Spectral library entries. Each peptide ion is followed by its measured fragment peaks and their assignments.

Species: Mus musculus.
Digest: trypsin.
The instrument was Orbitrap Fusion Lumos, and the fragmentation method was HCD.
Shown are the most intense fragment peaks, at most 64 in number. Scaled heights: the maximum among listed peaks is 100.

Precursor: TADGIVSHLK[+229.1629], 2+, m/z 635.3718
143.1179,"5.21" "internal GI-CO"
145.0971,"20.50" "a2"
171.1128,"2.79" "internal GI"
173.0920,"19.59" "b2"
178.2023,"8.63"
197.1034,"2.21" "internal SH-CO"
208.0719,"2.54"
213.1598,"3.63" "internal IV"
223.1553,"3.44" "internal HL-CO"
225.0982,"14.17" "internal SH"
230.1702,"15.49" "tag ion"
240.1343,"3.20"
241.1546,"6.99"
244.0928,"6.38" "internal ADG"
251.1504,"3.65" "internal HL"
258.1450,"8.44"
270.1086,"3.95" "b3-H2O"
270.1814,"2.08" "internal GIV"
286.1398,"7.92" "internal DGI"
288.1191,"9.21" "b3"
306.1561,"3.83" "internal VSH-H2O"
311.1714,"3.64"
312.1552,"2.08"
313.7131,"25.56"
324.1668,"6.86" "internal VSH"
327.1301,"10.45" "b4-H2O"
329.1821,"4.77"
338.1824,"4.67" "internal SHL"
345.1406,"35.01" "b4"
348.2239,"3.27"
356.1815,"3.11"
357.1770,"2.87" "internal ADGI"
357.2292,"19.64"
369.1769,"3.87"
376.2758,"80.66" "y1"
385.2081,"2.48" "internal DGIV"
387.1875,"2.20"
406.7634,"11.55" "y5²⁺"
412.2193,"9.08"
413.2030,"3.41"
430.2297,"26.64" "a5"
437.2503,"2.31" "internal IVSH"
440.2140,"9.16" "b5-H2O"
458.2246,"10.57" "b5"
463.3058,"2.48" "y6²⁺"
489.3599,"100.00" "y2"
491.8163,"8.24" "y7²⁺"
539.2823,"2.10" "b6-H2O"
549.3300,"4.55" "y8²⁺"
555.3254,"2.08"
560.5184,"4.68"
584.8480,"2.08" "y9²⁺"
602.3563,"6.97"
626.4185,"52.93" "y3"
695.4402,"7.15" "y4-H2O"
713.4504,"99.71" "y4"
753.3889,"2.90" "a8"
763.3730,"3.56" "b8-H2O"
781.3833,"2.54" "b8"
794.5077,"5.38" "y5-H2O"
812.5187,"65.97" "y5"
925.6010,"3.88" "y6"
982.6234,"6.23" "y7"
1097.6495,"6.07" "y8"
P(correct): 0.99

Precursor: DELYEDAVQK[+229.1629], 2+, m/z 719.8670
136.0757,"29.49" "imm. Y"
178.2005,"12.85"
178.2070,"2.05"
181.0607,"3.86"
187.0712,"2.45" "internal DA"
199.0714,"3.45"
215.1389,"1.28" "internal EL-CO"
217.0820,"37.99" "a2"
227.0663,"1.81" "b2-H2O"
228.0504,"1.63"
230.1703,"26.56" "tag ion"
243.1338,"2.14" "internal EL"
245.0768,"100.00" "b2"
249.1598,"14.15" "internal LY-CO"
265.1185,"9.46" "internal YE-CO"
271.0925,"1.65"
277.1550,"7.38" "internal LY"
286.1404,"1.73" "internal DAV"
293.1134,"11.99" "internal YE"
298.1034,"2.62" "internal EDA-H2O"
312.1556,"4.48"
313.2437,"1.65"
316.1142,"5.76" "internal EDA"
329.0984,"1.92"
330.1663,"2.93" "a3"
330.2699,"1.32"
340.1505,"3.88" "b3-H2O"
358.1613,"27.17" "b3"
358.1778,"1.32"
369.1774,"2.01"
376.2760,"50.78" "y1"
384.1771,"1.40"
388.1870,"1.54" "internal ELY-H2O"
390.1299,"1.31" "internal YED-H2O"
397.1722,"1.73"
406.1972,"1.34" "internal ELY"
408.1404,"17.88" "internal YED"
429.1976,"1.28"
431.1411,"2.07"
434.1931,"1.86"
451.1826,"1.53"
479.1779,"4.46" "internal YEDA"
486.3243,"7.79" "y2-H2O"
487.3083,"16.93" "y2-NH3"
503.3323,"1.69"
504.3348,"86.87" "y2"
521.2243,"4.59" "b4"
568.3655,"1.44"
586.3768,"2.12" "y3-NH3"
603.4031,"45.53" "y3"
650.2673,"1.60" "b5"
657.4144,"2.41" "y4-NH3"
674.4401,"41.72" "y4"
772.4410,"2.73" "y5-NH3"
789.4671,"49.78" "y5"
845.4793,"1.38"
866.5294,"1.61"
867.5330,"1.70"
900.4987,"7.70" "y6-H2O"
901.4866,"1.78" "y6-NH3"
918.5095,"45.19" "y6"
1063.5613,"1.69" "y7-H2O"
1081.5729,"22.44" "y7"
1194.6566,"1.36" "y8"
P(correct): 0.99

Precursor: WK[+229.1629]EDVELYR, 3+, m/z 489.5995
120.0808,"6.42"
132.0808,"25.51"
136.0757,"31.71" "imm. Y"
158.0925,"13.46" "y1-NH3"
159.0917,"100.00" "imm. W"
170.0601,"37.40"
173.0921,"5.56"
175.1190,"52.88" "y1"
178.2030,"26.22"
187.1077,"16.19" "internal DV-CO"
201.1234,"5.94" "internal VE-CO"
206.0926,"9.67"
214.0863,"5.66"
215.1027,"7.09" "internal DV"
215.1393,"6.04" "internal EL-CO"
227.0664,"10.71" "internal ED-H2O"
229.1183,"11.63" "internal VE"
229.1600,"7.26"
230.1703,"94.24" "tag ion"
243.1339,"6.96" "internal EL"
245.0768,"11.27" "internal ED"
249.1598,"12.01"
250.1651,"13.66"
264.1628,"18.62" "b2-NH3²⁺"
291.6841,"6.32"
313.2438,"11.72"
321.1559,"35.40" "y2-NH3"
330.2707,"6.99"
338.1826,"27.03" "y2"
344.1454,"11.06" "internal EDV"
376.2758,"12.65"
386.1978,"11.51" "b4-NH3²⁺"
386.2604,"70.12"
415.2868,"58.50"
434.2401,"9.72" "y3-NH3"
444.3177,"6.70"
451.2667,"54.93" "y3"
487.3079,"10.71" "internal K[+229.1629]E"
527.3187,"6.72" "b2-NH3"
544.3446,"26.90" "b2"
562.2985,"18.58" "y4-H2O"
580.3091,"77.54" "y4"
602.3349,"40.99" "internal K[+229.1629]ED"
632.3517,"6.77"
640.8563,"11.24" "y8²⁺"
641.3575,"52.44"
668.8600,"7.48"
673.3876,"5.81" "b3"
674.3711,"22.47"
679.3773,"59.52" "y5"
771.3884,"11.33" "b4-NH3"
772.3900,"14.58"
788.4138,"18.75" "b4"
789.4164,"22.63"
794.4036,"30.83" "y6"
795.4066,"36.38"
830.4454,"7.61"
831.4484,"8.74"
906.4379,"12.19"
923.4462,"20.01" "y7"
924.4487,"30.40"
1123.5801,"6.15"
1124.5786,"11.13"
1126.5872,"9.55"
P(correct): 0.99